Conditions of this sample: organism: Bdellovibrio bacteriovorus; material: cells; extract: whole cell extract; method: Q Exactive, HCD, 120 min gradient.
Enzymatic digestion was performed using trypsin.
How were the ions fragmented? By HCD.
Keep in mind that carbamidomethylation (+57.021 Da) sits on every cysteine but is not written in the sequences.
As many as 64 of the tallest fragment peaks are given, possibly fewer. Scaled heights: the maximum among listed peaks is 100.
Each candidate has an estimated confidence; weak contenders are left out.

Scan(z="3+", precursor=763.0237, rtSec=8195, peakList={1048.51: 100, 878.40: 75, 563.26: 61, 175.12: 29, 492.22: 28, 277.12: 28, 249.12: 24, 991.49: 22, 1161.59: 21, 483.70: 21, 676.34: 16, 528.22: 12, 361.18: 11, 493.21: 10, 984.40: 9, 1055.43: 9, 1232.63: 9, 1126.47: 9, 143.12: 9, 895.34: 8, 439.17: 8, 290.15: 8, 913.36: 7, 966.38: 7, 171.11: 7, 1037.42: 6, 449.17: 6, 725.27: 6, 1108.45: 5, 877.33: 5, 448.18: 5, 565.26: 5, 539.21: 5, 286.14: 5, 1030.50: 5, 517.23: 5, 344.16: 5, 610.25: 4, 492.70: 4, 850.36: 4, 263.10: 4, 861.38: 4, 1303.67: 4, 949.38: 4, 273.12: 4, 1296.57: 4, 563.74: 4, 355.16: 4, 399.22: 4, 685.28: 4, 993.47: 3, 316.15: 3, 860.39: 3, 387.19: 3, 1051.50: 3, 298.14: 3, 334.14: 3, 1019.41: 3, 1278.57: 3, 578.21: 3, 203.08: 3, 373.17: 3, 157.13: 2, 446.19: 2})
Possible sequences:
  FEFDADSTAAALGIDSIAMADR (0.99)
Formula: C98H151N25O36S; Monoisotopic mass: 2286.0474 Da; Mass error: +0.8 ppm; Share of listed intensity explained: 84%; Protein: Flagellin (fliC1, Q5W1M9); Protein positions: 161-182; Precursor neutral mass: 2286.049 Da; Residues whose order the peaks leave open: F1-E2, F3-D4, S7-T8, D15-S16
Marked peaks: y_10 (1048.51); y_8 (878.40); y_5 (563.26); y_1 (175.12); y_4 (492.22); b_2 (277.12); a_2 (249.12); y_9 (991.49); y_11 (1161.59); y_6 (676.34); y_3 (361.18); b_9 (984.40); b_10 (1055.43); y_12 (1232.63); b_11 (1126.47); LG-CO internal (143.12); b_8-H2O (895.34); y_2 (290.15); b_8 (913.36); b_9-H2O (966.38); LG internal (171.11); b_10-H2O (1037.42); FDAD internal (449.17); b_6 (725.27); b_11-H2O (1108.45); b_4 (539.21); GID internal (286.14); y_10-H2O (1030.50); y_3-NH3 (344.16); b_5 (610.25); FD internal (263.10); y_8-NH3 (861.38); y_13 (1303.67); y_2-NH3 (273.12); b_13 (1296.57); LGID internal (399.22); IDS internal (316.15); y_8-H2O (860.39); DSIA internal (387.19); IDS-H2O internal (298.14); FDA internal (334.14); b_13-H2O (1278.57); AM internal (203.08); GIDS internal (373.17)